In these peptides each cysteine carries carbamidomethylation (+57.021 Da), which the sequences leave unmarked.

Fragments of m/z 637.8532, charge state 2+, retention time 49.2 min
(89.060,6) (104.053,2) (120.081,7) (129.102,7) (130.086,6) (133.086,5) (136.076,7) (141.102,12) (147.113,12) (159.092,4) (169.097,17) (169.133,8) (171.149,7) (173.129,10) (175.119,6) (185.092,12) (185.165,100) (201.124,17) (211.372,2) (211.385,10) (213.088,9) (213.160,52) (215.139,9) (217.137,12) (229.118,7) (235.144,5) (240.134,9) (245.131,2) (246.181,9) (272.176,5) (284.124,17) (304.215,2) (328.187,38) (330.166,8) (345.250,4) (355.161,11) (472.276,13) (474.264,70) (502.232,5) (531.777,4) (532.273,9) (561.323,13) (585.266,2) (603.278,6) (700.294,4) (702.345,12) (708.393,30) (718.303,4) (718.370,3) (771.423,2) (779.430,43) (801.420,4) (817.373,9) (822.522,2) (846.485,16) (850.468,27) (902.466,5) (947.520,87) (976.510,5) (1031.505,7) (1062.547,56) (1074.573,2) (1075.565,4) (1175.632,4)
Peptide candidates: {"VLDPAAFSEVVK": "99%"}
Elemental formula: C59H95N13O18
Monoisotopic mass: 1273.6918 Da
Share of listed intensity explained: 76%
Organism: Synechocystis sp.
Observed mass: 1273.692 Da
Cleavage: one end was not made by the enzyme
Residues the ladder does not order: none
Matched peaks: 120.081 is imm F, 129.102 is y1-H2O, 130.086 is y1-NH3, 141.102 is int PA-CO, 147.113 is y1, 169.097 is int PA, 185.092 is int DP-CO, 185.165 is a2, 201.124 is int LD-CO, 213.088 is int DP, 213.160 is b2, 229.118 is int LD, 240.134 is int PAA, 246.181 is y2, 284.124 is int DPA, 328.187 is b3, 345.250 is y3, 355.161 is int DPAA, 474.264 is y9^2+, 531.777 is y10^2+, 561.323 is y5, 603.278 is int PAAFSE, 708.393 is y6, 779.430 is y7, 801.420 is b8, 850.468 is y8, 947.520 is y9, 1062.547 is y10, 1175.632 is y11

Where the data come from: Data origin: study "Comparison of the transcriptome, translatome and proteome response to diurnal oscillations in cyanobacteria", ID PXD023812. Origin (species): Synechocystis sp. PCC 6803 substr. GT-I. The sample: strain: PCC 6803 substrain GT-I; material: cells; medium: BG-11; setting: turbidostat photobioreactor, artificial day-night light regime, 7% CO2. The digest was prepared with trypsin. MS instrument: Q Exactive HF | fragmentation: HCD.